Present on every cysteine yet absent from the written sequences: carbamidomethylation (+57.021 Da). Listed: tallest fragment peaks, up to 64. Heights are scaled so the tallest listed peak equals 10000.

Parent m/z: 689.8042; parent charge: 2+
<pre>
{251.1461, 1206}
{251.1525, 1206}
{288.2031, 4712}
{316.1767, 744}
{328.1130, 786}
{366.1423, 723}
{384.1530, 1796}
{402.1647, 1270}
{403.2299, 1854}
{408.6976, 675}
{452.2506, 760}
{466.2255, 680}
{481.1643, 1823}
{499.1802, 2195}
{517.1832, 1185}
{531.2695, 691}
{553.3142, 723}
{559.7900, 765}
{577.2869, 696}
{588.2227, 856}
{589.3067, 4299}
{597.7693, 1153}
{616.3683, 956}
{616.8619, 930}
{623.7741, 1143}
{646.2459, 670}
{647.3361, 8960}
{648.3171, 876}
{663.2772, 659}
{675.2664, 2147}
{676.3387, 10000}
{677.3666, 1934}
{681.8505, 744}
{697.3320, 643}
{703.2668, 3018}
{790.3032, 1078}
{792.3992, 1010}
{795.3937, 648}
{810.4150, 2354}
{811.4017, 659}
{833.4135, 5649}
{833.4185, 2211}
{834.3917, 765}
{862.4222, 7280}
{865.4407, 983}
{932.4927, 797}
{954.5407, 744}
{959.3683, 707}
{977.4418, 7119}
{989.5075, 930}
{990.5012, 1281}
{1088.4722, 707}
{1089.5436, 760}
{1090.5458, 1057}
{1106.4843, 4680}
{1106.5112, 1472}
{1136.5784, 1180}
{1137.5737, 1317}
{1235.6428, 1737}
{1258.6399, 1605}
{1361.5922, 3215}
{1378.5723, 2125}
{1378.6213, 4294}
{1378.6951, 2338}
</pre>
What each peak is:
288.2031  y2
384.1530  b5-H2O
402.1647  b5
403.2299  y3
499.1802  b6-H2O
517.1832  b6
589.3067  y4
623.7741  y10-H2O++
676.3387  y5
703.2668  b7
790.3032  b8
862.4222  y6
977.4418  y7
1088.4722  y8-H2O
1106.4843  y8
Top candidate: GGGTEDWSWDIR - confident
Elemental formula: C60H83N17O21
Precursor error: -0.8 ppm
Backbone bonds with an ion: 7 of 11
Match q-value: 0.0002
From protein: Methylcrotonyl-CoA carboxylase biotin-containing subunit (CCNA_02250, A0A0H3C9X8)
Position in protein: 521-532
Observed mass: 1377.594 Da
Termini: one end was not made by the enzyme
Residues the ladder does not order: G1-T4, I11-R12

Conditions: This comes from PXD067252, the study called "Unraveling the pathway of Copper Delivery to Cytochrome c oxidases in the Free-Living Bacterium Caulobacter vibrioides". Organism: Caulobacter vibrioides NA1000. Sample details: strain: NA1000; material: whole cells. Protease: trypsin. For these measurements the instrument was timsTOF Pro.